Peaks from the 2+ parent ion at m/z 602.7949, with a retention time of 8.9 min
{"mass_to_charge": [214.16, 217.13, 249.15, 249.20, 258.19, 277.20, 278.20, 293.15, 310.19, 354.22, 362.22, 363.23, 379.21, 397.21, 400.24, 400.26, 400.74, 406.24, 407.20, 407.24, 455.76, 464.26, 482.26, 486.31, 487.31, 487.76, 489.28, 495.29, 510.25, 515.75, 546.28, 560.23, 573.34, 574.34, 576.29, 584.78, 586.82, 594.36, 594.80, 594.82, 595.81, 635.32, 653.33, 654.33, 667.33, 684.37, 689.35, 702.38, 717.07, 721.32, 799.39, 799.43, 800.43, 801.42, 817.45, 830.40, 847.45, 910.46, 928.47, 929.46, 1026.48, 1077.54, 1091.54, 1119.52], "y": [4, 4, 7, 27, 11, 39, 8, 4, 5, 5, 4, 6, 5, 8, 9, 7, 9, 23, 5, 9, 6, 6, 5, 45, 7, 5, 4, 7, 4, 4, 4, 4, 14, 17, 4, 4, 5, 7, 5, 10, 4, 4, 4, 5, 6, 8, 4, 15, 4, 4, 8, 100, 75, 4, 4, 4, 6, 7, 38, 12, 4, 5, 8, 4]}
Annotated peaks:
y4+ 486.31
y5+ +S 573.34
y6+ +E 702.38
y7+ +P 799.43
y7++ 400.24
y8+ +E 928.47
y9+ +Y 1091.54
y9++ 546.28
b2+ +IY 277.20
b3+ +E 406.24
y2-NH3+ 258.19
y6-H2O+ 684.37
y8-H2O+ 910.46
a2+ 249.20
b3+ isotope 407.20
y4+ isotope 487.31
y8+ isotope 929.46
Proposed sequence: IYEPESPNQK (prob. 0.99)
Mods: none
Elemental formula: C53H81N13O19
Error: -1.6 ppm
Matched intensity: 53%
Bond coverage: 6 of 9
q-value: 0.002
Protein match: GTP-binding protein RHO5 (RHO5, P53879)
Protein's organism: Saccharomyces cerevisiae
Measured neutral mass: 1203.575 Da
Specificity: one end was not made by the enzyme
Stretches of unproven order: P7-K10

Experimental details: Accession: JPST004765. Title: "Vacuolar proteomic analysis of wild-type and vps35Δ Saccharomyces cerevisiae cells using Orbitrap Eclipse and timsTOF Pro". This one is from Saccharomyces cerevisiae. Sample details: strain: BY4741; material: isolated vacuoles; genotype: vps35 deletion; time: stationary phase. The protease here was trypsin. Low-resolution MS/MS; allow 0.5 m/z on fragment masses.